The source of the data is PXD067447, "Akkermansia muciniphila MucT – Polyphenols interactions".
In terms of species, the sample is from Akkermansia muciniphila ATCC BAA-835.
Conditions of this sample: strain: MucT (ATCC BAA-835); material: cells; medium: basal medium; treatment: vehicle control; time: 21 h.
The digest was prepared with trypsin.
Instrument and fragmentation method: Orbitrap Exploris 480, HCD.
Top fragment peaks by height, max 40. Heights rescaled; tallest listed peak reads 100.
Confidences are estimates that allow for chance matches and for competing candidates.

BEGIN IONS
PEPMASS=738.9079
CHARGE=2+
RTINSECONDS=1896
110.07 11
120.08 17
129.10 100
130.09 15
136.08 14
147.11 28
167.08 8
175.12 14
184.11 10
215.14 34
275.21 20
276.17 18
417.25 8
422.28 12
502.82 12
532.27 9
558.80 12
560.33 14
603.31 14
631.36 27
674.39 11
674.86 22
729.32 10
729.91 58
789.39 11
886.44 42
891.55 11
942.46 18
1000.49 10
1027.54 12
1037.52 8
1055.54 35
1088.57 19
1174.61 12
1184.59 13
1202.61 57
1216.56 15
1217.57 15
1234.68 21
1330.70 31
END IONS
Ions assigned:
120.08: imm F
129.10: y1-H2O
130.09: y1-NH3
147.11: y1
215.14: a2
275.21: y2
276.17: int FK
422.28: y3
502.82: y8^2
560.33: y9^2
674.39: y11^2
729.91: prec-H2O^2
891.55: y7
942.46: b8
1027.54: a9
1037.52: b9-H2O
1055.54: b9
1174.61: a10
1184.59: b10-H2O
1202.61: b10
1234.68: y10
1330.70: b11
Peptide candidates:
1) EIDDIAREIFKK [99%]
Mass error: +1.9 ppm
Cleavages seen: 9 of 11
Precursor neutral mass: 1475.801 Da
Likely interfering peptide: QMTDNPWADIER (2+), giving y1 175.12, y3 417.25, y4 532.27, y5 603.31, y6 789.39, y7 886.44, y10 1216.56